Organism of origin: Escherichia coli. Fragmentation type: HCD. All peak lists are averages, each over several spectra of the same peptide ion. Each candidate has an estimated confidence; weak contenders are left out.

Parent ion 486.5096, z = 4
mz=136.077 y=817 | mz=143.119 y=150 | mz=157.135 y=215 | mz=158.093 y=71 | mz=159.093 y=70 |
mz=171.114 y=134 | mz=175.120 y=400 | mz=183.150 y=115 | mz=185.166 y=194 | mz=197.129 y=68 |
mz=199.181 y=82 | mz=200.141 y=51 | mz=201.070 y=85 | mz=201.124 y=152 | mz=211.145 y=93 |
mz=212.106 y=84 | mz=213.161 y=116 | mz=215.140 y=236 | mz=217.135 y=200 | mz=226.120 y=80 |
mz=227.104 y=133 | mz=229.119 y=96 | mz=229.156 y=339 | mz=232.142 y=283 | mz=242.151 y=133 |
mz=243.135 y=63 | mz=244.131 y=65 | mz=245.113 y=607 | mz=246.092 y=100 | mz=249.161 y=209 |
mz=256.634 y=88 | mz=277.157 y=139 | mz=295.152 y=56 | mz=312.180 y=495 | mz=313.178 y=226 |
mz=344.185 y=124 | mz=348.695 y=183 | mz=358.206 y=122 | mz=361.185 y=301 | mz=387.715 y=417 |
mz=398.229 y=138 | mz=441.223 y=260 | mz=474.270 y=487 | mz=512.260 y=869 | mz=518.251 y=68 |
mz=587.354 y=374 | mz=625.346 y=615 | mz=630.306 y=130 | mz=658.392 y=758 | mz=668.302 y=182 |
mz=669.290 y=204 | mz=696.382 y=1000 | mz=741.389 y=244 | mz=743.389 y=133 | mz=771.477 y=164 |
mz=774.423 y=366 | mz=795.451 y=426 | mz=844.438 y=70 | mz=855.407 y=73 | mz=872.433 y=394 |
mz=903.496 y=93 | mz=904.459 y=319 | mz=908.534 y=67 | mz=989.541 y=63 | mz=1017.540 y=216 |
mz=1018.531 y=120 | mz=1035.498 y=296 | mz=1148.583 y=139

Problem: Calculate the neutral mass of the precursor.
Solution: Mass (neutral) 1942.009 Da, computed as (m/z − 1.00728) × 4.

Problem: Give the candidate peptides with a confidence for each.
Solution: MNIRDLEYLVALAEHR (0.99)

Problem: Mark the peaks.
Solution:
mz,ion
175.120,y1
312.180,y2
441.223,y3
512.260,y4
256.634,y4++
625.346,y5
313.178,y5++
696.382,y6
348.695,y6++
795.451,y7
398.229,y7++
908.534,y8
246.092,b2
630.306,b5
743.389,b6
872.433,b7
1035.498,b8
518.251,b8++
1148.583,b9
158.093,y1-NH3
295.152,y2-NH3
855.407,b7-NH3
844.438,a7
143.119,VA-CO internal
171.114,VA internal
185.166,LV-CO internal
201.124,DL-CO internal
213.161,LV internal
215.140,LE-CO internal
229.119,DL internal
243.135,LE internal
249.161,YL-CO internal
277.157,YL internal
136.077,Y immonium

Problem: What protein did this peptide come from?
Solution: DNA-binding transcriptional dual regulator OxyR (oxyR, P0ACQ4), residues 1 to 16.

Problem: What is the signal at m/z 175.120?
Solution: It is y1 at m/z 175.120: the last residue (R), charge 1+.

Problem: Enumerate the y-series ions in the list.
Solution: y1, y2, y3, y4, y5, y6, y7 and y8.

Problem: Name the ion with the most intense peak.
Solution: m/z 696.382 corresponds to y6, i.e. the last 6 residues (ALAEHR), charge 1+.